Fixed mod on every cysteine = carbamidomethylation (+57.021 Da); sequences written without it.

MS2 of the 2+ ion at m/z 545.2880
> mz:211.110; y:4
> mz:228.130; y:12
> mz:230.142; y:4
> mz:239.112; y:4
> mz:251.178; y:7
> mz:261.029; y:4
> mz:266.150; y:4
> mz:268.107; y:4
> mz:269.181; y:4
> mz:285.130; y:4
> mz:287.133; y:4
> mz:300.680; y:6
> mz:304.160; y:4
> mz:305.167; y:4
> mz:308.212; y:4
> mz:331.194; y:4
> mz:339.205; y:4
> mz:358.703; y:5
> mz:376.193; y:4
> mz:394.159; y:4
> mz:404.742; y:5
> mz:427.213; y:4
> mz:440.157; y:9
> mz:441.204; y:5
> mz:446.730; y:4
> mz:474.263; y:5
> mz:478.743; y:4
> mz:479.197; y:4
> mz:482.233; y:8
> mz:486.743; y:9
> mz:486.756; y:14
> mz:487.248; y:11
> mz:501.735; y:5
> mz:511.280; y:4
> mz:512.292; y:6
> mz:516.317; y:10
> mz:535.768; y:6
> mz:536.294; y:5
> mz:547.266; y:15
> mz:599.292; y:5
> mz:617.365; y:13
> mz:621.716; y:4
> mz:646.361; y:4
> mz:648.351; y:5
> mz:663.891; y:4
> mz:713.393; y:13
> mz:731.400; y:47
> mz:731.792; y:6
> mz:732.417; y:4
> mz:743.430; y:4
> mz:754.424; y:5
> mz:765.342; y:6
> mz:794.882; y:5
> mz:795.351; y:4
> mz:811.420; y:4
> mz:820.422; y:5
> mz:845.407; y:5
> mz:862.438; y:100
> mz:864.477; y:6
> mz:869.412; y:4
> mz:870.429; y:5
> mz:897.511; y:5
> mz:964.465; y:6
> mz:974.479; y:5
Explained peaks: 304.16 -> y2 | 516.32 -> y4 | 617.37 -> y5 | 731.40 -> y7 | 862.44 -> y8 | 287.13 -> y2-NH3 | 713.39 -> y7-H2O | 845.41 -> y8-NH3 | 486.76 -> y9-H2O²⁺ | 487.25 -> y9-NH3²⁺ | 211.11 -> b2-NH3 | 536.29 -> prec-H2O²⁺
What it could be:
#1 VQMGGTLVER | 0.99
Formula: C45H80N14O15S | Monoisotopic mass: 1088.5648 Da | Precursor mass error: -3.1 ppm | Matched intensity: 46% | Bonds covered: 5 of 9 | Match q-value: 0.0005 | Protein's organism: Caulobacter vibrioides | Measured neutral mass: 1088.561 Da | Residues whose order the peaks leave open: V1-Q2, L7-V8, E9-R10

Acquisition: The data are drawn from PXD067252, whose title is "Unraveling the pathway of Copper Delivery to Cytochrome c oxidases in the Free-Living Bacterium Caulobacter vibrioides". The biological material was derived from Caulobacter vibrioides NA1000. Recorded for this sample: strain: NA1000; material: whole cells. The sample was digested using trypsin. Acquisition was done on timsTOF Pro.